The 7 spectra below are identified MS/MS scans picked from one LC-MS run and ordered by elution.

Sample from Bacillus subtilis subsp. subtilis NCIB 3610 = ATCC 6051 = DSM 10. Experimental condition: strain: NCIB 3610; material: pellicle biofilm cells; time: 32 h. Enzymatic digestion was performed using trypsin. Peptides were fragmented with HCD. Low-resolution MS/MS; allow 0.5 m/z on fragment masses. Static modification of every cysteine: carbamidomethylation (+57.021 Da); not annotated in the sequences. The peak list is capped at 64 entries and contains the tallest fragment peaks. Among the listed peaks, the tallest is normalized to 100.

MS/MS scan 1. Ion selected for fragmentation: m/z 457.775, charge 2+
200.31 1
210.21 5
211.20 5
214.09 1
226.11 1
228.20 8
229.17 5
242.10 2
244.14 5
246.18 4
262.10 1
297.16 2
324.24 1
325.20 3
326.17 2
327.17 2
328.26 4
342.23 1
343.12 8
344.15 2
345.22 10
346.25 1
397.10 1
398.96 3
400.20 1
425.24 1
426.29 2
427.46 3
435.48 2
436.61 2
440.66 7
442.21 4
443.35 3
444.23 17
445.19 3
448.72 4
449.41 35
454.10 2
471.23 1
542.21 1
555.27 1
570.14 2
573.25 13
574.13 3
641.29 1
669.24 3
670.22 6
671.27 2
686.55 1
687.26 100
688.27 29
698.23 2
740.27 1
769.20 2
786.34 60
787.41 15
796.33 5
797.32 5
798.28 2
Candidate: KVNEVVAR
Match probability: 99%
Mods: none | Stretches of unproven order: A7-R8
Ion assignments:
200.31 1 ?
210.21 5 b2-H2O
211.20 5 b2-NH3
214.09 1 ?
226.11 1 ?
228.20 8 b2
229.17 5 ?
242.10 2 ?
244.14 5 ?
246.18 4 y2
262.10 1 ?
297.16 2 ?
324.24 1 ?
325.20 3 b3-NH3
326.17 2 ?
327.17 2 ?
328.26 4 y3-NH3
342.23 1 ?
343.12 8 ?
344.15 2 ?
345.22 10 y3
346.25 1 ?
397.10 1 ?
398.96 3 ?
400.20 1 ?
425.24 1 ?
426.29 2 ?
427.46 3 ?
435.48 2 ?
436.61 2 ?
440.66 7 ?
442.21 4 ?
443.35 3 ?
444.23 17 y4
445.19 3 y4 13C
448.72 4 precursor-H2O²⁺
449.41 35 ?
454.10 2 b4-NH3
471.23 1 ?
542.21 1 ?
555.27 1 ?
570.14 2 ?
573.25 13 y5
574.13 3 y5 13C
641.29 1 ?
669.24 3 ?
670.22 6 y6-NH3
671.27 2 y6-NH3 13C
686.55 1 ?
687.26 100 y6
688.27 29 y6 13C
698.23 2 ?
740.27 1 ?
769.20 2 ?
786.34 60 y7
787.41 15 y7 13C
796.33 5 ?
797.32 5 ?
798.28 2 ?

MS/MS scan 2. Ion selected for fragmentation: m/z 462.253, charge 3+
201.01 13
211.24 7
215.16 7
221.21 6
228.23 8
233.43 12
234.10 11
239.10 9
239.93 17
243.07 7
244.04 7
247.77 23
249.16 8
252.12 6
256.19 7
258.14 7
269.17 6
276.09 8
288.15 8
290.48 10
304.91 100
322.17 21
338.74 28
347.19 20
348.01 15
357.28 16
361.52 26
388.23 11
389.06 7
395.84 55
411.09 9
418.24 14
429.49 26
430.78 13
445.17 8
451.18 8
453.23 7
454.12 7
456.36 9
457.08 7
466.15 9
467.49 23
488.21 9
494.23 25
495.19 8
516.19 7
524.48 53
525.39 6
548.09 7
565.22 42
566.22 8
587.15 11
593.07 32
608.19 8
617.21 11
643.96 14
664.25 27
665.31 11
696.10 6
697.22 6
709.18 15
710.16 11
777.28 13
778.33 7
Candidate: VTHNLVNEFRR
Match probability: 98%
Mods: none | Stretches of unproven order: V1-T2, N7-E8, F9-R11
Ion assignments:
201.01 13 b2
211.24 7 ?
215.16 7 ?
221.21 6 ?
228.23 8 ?
233.43 12 ?
234.10 11 ?
239.10 9 ?
239.93 17 ?
243.07 7 ?
244.04 7 ?
247.77 23 ?
249.16 8 ?
252.12 6 ?
256.19 7 ?
258.14 7 ?
269.17 6 ?
276.09 8 ?
288.15 8 ?
290.48 10 ?
304.91 100 ?
322.17 21 ?
338.74 28 ?
347.19 20 ?
348.01 15 ?
357.28 16 ?
361.52 26 ?
388.23 11 ?
389.06 7 ?
395.84 55 y9³⁺
411.09 9 y6²⁺
418.24 14 ?
429.49 26 ?
430.78 13 ?
445.17 8 ?
451.18 8 ?
453.23 7 ?
454.12 7 b8²⁺
456.36 9 precursor-H2O³⁺
457.08 7 ?
466.15 9 ?
467.49 23 y7²⁺
488.21 9 ?
494.23 25 ?
495.19 8 ?
516.19 7 ?
524.48 53 y8²⁺
525.39 6 ?
548.09 7 ?
565.22 42 b5
566.22 8 b5 13C
587.15 11 ?
593.07 32 y9²⁺
608.19 8 ?
617.21 11 ?
643.96 14 ?
664.25 27 b6
665.31 11 b6 13C
696.10 6 ?
697.22 6 ?
709.18 15 ?
710.16 11 ?
777.28 13 ?
778.33 7 ?

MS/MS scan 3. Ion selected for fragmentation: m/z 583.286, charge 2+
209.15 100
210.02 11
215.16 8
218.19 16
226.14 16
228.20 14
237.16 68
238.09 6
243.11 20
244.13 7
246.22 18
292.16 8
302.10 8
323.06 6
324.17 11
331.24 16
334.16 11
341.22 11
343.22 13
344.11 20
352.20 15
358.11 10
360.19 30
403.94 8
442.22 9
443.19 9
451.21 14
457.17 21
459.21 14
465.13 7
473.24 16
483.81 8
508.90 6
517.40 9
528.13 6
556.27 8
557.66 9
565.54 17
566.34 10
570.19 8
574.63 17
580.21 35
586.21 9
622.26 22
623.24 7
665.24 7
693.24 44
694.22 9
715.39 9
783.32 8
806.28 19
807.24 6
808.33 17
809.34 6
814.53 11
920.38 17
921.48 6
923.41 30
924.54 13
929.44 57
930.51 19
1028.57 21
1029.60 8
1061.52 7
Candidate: NQDWYQLAK
Match probability: 99%
Mods: none | Stretches of unproven order: N1-Q2, A8-K9
Ion assignments:
209.15 100 ?
210.02 11 ?
215.16 8 a2
218.19 16 y2
226.14 16 b2-NH3
228.20 14 ?
237.16 68 ?
238.09 6 ?
243.11 20 b2
244.13 7 ?
246.22 18 ?
292.16 8 ?
302.10 8 ?
323.06 6 ?
324.17 11 ?
331.24 16 y3
334.16 11 ?
341.22 11 b3-NH3
343.22 13 ?
344.11 20 ?
352.20 15 ?
358.11 10 b3
360.19 30 ?
403.94 8 ?
442.22 9 y4-NH3
443.19 9 ?
451.21 14 ?
457.17 21 ?
459.21 14 y4
465.13 7 ?
473.24 16 ?
483.81 8 ?
508.90 6 ?
517.40 9 ?
528.13 6 ?
556.27 8 ?
557.66 9 ?
565.54 17 ?
566.34 10 ?
570.19 8 ?
574.63 17 ?
580.21 35 ?
586.21 9 ?
622.26 22 y5
623.24 7 y5 13C
665.24 7 ?
693.24 44 ?
694.22 9 ?
715.39 9 ?
783.32 8 ?
806.28 19 ?
807.24 6 ?
808.33 17 y6
809.34 6 y6 13C
814.53 11 ?
920.38 17 ?
921.48 6 ?
923.41 30 y7
924.54 13 y7 13C
929.44 57 ?
930.51 19 ?
1028.57 21 ?
1029.60 8 ?
1061.52 7 ?

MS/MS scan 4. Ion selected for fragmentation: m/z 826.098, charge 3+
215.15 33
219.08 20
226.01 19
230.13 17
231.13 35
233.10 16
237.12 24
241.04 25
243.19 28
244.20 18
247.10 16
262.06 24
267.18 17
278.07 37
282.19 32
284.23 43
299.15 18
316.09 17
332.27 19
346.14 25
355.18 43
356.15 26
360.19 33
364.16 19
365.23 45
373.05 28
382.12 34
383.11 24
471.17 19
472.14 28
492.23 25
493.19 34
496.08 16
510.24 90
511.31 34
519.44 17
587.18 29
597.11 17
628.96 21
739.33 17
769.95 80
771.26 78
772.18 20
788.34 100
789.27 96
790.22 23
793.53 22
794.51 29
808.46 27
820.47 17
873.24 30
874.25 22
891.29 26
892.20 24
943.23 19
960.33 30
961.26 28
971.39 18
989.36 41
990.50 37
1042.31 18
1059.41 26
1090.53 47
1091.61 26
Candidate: EENYNKLPAITLTYSTKPEHK
Match probability: 99%
Mods: none | Stretches of unproven order: E1-N3, Y4-L7, P8-A9, T11-L12, Y14-S15, T16-K17, P18-E19, H20-K21
Ion assignments:
215.15 33 ?
219.08 20 ?
226.01 19 ?
230.13 17 ?
231.13 35 a2
233.10 16 ?
237.12 24 ?
241.04 25 b2-H2O
243.19 28 ?
244.20 18 ?
247.10 16 ?
262.06 24 ?
267.18 17 y2-NH3
278.07 37 ?
282.19 32 ?
284.23 43 y2
299.15 18 ?
316.09 17 ?
332.27 19 ?
346.14 25 ?
355.18 43 b3-H2O
356.15 26 ?
360.19 33 ?
364.16 19 ?
365.23 45 ?
373.05 28 b3
382.12 34 ?
383.11 24 ?
471.17 19 ?
472.14 28 ?
492.23 25 y4-H2O
493.19 34 ?
496.08 16 ?
510.24 90 y4
511.31 34 y4 13C
519.44 17 ?
587.18 29 b10²⁺
597.11 17 ?
628.96 21 ?
739.33 17 y6
769.95 80 ?
771.26 78 ?
772.18 20 ?
788.34 100 ?
789.27 96 ?
790.22 23 ?
793.53 22 y14²⁺
794.51 29 ?
808.46 27 y7-H2O
820.47 17 ?
873.24 30 ?
874.25 22 ?
891.29 26 b7
892.20 24 ?
943.23 19 ?
960.33 30 ?
961.26 28 ?
971.39 18 ?
989.36 41 y8
990.50 37 ?
1042.31 18 ?
1059.41 26 b9
1090.53 47 y9
1091.61 26 y9 13C

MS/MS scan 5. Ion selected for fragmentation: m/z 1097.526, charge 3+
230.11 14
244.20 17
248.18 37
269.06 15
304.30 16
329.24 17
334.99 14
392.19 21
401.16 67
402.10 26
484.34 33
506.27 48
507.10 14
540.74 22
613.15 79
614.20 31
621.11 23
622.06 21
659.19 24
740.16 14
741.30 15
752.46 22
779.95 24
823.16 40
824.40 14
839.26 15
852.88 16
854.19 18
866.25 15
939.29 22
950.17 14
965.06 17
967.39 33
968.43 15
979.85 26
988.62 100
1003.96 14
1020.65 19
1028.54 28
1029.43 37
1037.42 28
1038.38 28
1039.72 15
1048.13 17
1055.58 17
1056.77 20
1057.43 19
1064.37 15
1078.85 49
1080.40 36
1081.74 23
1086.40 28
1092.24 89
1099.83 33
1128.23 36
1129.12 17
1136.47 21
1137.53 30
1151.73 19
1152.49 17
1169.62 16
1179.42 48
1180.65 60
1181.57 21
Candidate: ERDPDIQIIVHPECSHEVVTLSDDNGSTK
Match probability: 99%
Mods: only the fixed ones | Stretches of unproven order: E1-D3, P4-D5, I6-Q7, H11-P12, E13-E17, T20-L21, S22-D23, T28-K29
Ion assignments:
230.11 14 y2-H2O
244.20 17 ?
248.18 37 y2
269.06 15 b2-NH3
304.30 16 ?
329.24 17 ?
334.99 14 y3
392.19 21 y4
401.16 67 b3
402.10 26 b3 13C
484.34 33 b8²⁺
506.27 48 y5
507.10 14 y5 13C
540.74 22 b9²⁺
613.15 79 b5
614.20 31 b5 13C
621.11 23 y6
622.06 21 ?
659.19 24 y18³⁺ or b11²⁺
740.16 14 ?
741.30 15 ?
752.46 22 ?
779.95 24 ?
823.16 40 y8
824.40 14 ?
839.26 15 ?
852.88 16 ?
854.19 18 b7
866.25 15 ?
939.29 22 y17²⁺
950.17 14 ?
965.06 17 ?
967.39 33 b8
968.43 15 b8 13C
979.85 26 ?
988.62 100 ?
1003.96 14 ?
1020.65 19 ?
1028.54 28 b17²⁺
1029.43 37 ?
1037.42 28 y10
1038.38 28 ?
1039.72 15 ?
1048.13 17 ?
1055.58 17 ?
1056.77 20 y19²⁺
1057.43 19 ?
1064.37 15 ?
1078.85 49 ?
1080.40 36 b9
1081.74 23 ?
1086.40 28 ?
1092.24 89 ?
1099.83 33 ?
1128.23 36 ?
1129.12 17 ?
1136.47 21 y11
1137.53 30 ?
1151.73 19 ?
1152.49 17 ?
1169.62 16 ?
1179.42 48 b10
1180.65 60 ?
1181.57 21 ?

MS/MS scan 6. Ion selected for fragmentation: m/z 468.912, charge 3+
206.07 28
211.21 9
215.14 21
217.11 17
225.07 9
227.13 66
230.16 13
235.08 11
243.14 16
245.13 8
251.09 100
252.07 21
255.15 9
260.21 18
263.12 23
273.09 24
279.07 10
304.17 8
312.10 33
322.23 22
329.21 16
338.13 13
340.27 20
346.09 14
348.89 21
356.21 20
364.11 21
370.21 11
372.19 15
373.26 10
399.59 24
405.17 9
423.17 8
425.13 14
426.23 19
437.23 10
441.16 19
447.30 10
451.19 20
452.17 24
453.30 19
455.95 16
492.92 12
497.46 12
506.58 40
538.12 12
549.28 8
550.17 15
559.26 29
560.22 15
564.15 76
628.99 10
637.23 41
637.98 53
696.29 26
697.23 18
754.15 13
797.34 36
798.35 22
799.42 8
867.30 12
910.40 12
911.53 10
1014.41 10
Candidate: MFDTLTHGELLK
Match probability: 99%
Mods: none | Stretches of unproven order: E9-L10, L11-K12
Ion assignments:
206.07 28 ?
211.21 9 ?
215.14 21 ?
217.11 17 ?
225.07 9 ?
227.13 66 ?
230.16 13 ?
235.08 11 ?
243.14 16 ?
245.13 8 ?
251.09 100 a2
252.07 21 ?
255.15 9 ?
260.21 18 y2
263.12 23 ?
273.09 24 ?
279.07 10 b2
304.17 8 ?
312.10 33 ?
322.23 22 ?
329.21 16 ?
338.13 13 ?
340.27 20 ?
346.09 14 ?
348.89 21 y6²⁺
356.21 20 y3-NH3
364.11 21 ?
370.21 11 ?
372.19 15 ?
373.26 10 ?
399.59 24 ?
405.17 9 ?
423.17 8 ?
425.13 14 ?
426.23 19 ?
437.23 10 ?
441.16 19 ?
447.30 10 ?
451.19 20 ?
452.17 24 b8²⁺
453.30 19 ?
455.95 16 y8²⁺
492.92 12 ?
497.46 12 ?
506.58 40 y9²⁺
538.12 12 ?
549.28 8 ?
550.17 15 ?
559.26 29 y5
560.22 15 ?
564.15 76 y10²⁺ or b10-H2O²⁺
628.99 10 ?
637.23 41 y11²⁺
637.98 53 ?
696.29 26 y6
697.23 18 ?
754.15 13 ?
797.34 36 y7
798.35 22 y7 13C
799.42 8 ?
867.30 12 ?
910.40 12 y8
911.53 10 ?
1014.41 10 ?

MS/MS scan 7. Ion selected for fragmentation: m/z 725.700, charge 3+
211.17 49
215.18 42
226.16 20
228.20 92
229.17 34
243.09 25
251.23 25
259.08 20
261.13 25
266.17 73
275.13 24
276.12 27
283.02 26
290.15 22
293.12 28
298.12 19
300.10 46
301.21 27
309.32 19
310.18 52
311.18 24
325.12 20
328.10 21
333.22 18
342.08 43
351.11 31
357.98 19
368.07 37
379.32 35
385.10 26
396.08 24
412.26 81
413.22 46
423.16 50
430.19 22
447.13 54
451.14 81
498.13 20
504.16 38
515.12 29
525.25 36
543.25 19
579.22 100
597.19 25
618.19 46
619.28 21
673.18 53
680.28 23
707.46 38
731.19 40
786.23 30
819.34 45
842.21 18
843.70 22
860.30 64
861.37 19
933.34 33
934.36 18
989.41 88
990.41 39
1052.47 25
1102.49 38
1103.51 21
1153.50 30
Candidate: LNNAFQNGITLEEINGHYK
Match probability: 99%
Mods: none | Stretches of unproven order: L1-N3, A4-T10, Y18-K19
Ion assignments:
211.17 49 ?
215.18 42 ?
226.16 20 ?
228.20 92 ?
229.17 34 ?
243.09 25 ?
251.23 25 ?
259.08 20 ?
261.13 25 ?
266.17 73 ?
275.13 24 ?
276.12 27 ?
283.02 26 ?
290.15 22 ?
293.12 28 y2-NH3
298.12 19 ?
300.10 46 ?
301.21 27 ?
309.32 19 ?
310.18 52 y2
311.18 24 ?
325.12 20 b3-NH3
328.10 21 ?
333.22 18 ?
342.08 43 b3
351.11 31 ?
357.98 19 ?
368.07 37 y9³⁺
379.32 35 ?
385.10 26 a4
396.08 24 ?
412.26 81 ?
413.22 46 ?
423.16 50 ?
430.19 22 y3-NH3 or b8²⁺
447.13 54 y3
451.14 81 ?
498.13 20 ?
504.16 38 y4
515.12 29 ?
525.25 36 ?
543.25 19 ?
579.22 100 ?
597.19 25 ?
618.19 46 y5
619.28 21 y5 13C
673.18 53 ?
680.28 23 ?
707.46 38 ?
731.19 40 y6
786.23 30 ?
819.34 45 ?
842.21 18 b8-NH3 or y7-H2O
843.70 22 ?
860.30 64 y7
861.37 19 y7 13C
933.34 33 b17²⁺
934.36 18 ?
989.41 88 y8
990.41 39 y8 13C
1052.47 25 ?
1102.49 38 y9
1103.51 21 y9 13C
1153.50 30 ?